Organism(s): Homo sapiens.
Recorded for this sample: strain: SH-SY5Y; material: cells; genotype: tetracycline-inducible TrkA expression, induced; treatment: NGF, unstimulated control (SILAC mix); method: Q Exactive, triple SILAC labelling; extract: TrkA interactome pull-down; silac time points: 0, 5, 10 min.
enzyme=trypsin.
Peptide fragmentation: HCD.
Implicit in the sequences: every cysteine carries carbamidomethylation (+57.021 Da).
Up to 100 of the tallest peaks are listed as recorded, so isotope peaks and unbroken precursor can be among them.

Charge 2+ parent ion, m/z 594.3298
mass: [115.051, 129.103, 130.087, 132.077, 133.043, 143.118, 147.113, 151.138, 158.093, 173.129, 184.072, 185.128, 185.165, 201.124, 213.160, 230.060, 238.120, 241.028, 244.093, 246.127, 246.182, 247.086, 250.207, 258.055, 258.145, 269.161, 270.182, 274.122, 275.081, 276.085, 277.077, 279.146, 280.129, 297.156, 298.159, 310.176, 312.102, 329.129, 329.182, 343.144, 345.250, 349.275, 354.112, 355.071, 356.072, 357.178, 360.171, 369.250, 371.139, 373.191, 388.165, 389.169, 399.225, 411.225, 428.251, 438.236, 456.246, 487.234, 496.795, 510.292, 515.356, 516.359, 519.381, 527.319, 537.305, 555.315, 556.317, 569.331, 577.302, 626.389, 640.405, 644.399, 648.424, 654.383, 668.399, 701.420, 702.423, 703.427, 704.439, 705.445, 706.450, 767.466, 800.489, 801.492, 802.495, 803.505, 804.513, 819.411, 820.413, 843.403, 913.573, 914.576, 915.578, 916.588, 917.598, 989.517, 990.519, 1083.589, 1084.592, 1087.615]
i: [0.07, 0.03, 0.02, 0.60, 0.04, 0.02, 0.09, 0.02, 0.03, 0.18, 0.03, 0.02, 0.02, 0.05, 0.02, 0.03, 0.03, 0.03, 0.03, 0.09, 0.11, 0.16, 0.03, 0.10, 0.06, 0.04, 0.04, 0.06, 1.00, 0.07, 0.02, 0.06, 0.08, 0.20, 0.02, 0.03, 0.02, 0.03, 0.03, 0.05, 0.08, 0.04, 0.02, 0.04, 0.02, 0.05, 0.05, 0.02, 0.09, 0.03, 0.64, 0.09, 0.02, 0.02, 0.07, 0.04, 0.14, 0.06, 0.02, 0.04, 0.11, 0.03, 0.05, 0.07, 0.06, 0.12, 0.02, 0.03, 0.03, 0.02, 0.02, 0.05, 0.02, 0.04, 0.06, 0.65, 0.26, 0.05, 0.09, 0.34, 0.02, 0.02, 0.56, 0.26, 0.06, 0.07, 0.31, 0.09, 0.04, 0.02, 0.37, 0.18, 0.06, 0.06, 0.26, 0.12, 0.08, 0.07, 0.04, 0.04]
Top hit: NCLVGQ(+0.98)GLVVK
ID confidence: 0.99
Other possibilities: none
Intensity explained: 57%
Protein match: High affinity nerve growth factor receptor (NTRK1, P04629)
Organism: Homo sapiens
Peak labels: 129.103: y1-H2O, 130.087: y1-NH3, 133.043: immonium C(cam), 147.113: y1, 185.165: int. LV-CO, 213.160: int. LV, 244.093: int. GQ(+0.98)G, 246.127: int. CL-CO, 246.182: y2, 247.086: a2, 258.055: b2-NH3, 270.182: int. LVG, 274.122: int. CL, 275.081: b2, 276.085: b2 isotope, 345.250: y3, 357.178: int. GQ(+0.98)GL, 360.171: a3, 369.250: int. GLVV, 371.139: b3-NH3, 373.191: int. CLV, 388.165: b3, 389.169: b3 isotope, 399.225: int. LVGQ(+0.98), 487.234: b4, 515.356: y5, 516.359: y5 isotope, 537.305: y10 2+, 644.399: y6, 701.420: y7, 702.423: y7 isotope, 703.427: y7 2nd isotope, 800.489: y8, 801.492: y8 isotope, 802.495: y8 2nd isotope, 843.403: b8, 913.573: y9, 914.576: y9 isotope, 915.578: y9 2nd isotope, 916.588: y9 3rd isotope